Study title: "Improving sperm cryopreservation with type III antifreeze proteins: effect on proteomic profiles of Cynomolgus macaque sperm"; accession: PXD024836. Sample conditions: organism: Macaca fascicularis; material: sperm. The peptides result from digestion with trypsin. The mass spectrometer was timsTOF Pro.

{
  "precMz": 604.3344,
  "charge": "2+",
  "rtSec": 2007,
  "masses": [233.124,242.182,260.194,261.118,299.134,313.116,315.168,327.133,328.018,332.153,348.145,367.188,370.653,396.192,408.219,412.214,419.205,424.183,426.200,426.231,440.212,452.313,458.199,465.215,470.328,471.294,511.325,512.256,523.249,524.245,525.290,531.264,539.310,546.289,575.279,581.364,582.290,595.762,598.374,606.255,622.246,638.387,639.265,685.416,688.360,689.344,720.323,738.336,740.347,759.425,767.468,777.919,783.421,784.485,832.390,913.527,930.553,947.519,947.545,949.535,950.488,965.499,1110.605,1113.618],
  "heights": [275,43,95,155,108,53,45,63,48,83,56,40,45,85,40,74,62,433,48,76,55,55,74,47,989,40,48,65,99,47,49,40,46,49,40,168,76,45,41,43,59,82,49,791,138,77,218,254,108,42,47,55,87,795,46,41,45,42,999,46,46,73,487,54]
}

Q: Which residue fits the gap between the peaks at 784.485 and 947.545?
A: Gap 163.060: tyrosine (Y), residue mass 163.063.

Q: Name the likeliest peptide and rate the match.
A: {"PYYVSQPLLK": "99%"}

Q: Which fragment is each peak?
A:
- 233.124: a2
- 242.182: y2-H2O
- 260.194: y2
- 261.118: b2
- 299.134: YY-CO internal
- 327.133: YY internal
- 412.214: VSQP internal
- 424.183: b3
- 426.200: YYV internal
- 426.231: SQPL internal
- 470.328: y4
- 523.249: b4
- 581.364: y5-NH3
- 685.416: y6
- 720.323: b6-H2O
- 738.336: b6
- 784.485: y7
- 947.545: y8
- 1110.605: y9

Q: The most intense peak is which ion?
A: The peak at m/z 947.545 is the ion y8, which here means the last 8 residues (YVSQPLLK), charge 1+.

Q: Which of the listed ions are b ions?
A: b2, b3, b4 and b6.

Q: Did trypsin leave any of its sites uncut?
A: Missed sites: 0.

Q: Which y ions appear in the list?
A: y2, y4, y6, y7, y8 and y9.